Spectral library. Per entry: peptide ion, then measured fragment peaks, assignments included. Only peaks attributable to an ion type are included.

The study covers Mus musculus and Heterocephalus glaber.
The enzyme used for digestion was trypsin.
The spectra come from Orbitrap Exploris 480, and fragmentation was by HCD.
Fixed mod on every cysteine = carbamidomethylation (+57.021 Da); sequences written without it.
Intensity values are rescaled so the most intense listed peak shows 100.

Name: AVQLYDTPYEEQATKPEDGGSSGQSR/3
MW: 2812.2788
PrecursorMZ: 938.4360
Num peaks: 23
143.118 24 a2+
171.113 17 b2+
214.154 14 int. QL-CO
228.136 7 int. VQ
242.149 10 int. QL
299.172 80 b3+
390.168 8 int. PYE
412.255 19 b4+
647.267 12 int. PYEEQ
735.336 41 y8+
817.381 7 y16++
850.357 10 y9+
881.911 9 y17++
1003.425 8 y19-NH3++
1011.959 56 y19++
1062.485 18 y20++
1076.460 100 y11+
1119.995 37 y21++
1201.528 38 y22++
1204.560 18 y12+
1258.077 18 y23++
1305.615 16 y13+
1376.634 9 y14+
Confidence in the match: 0.99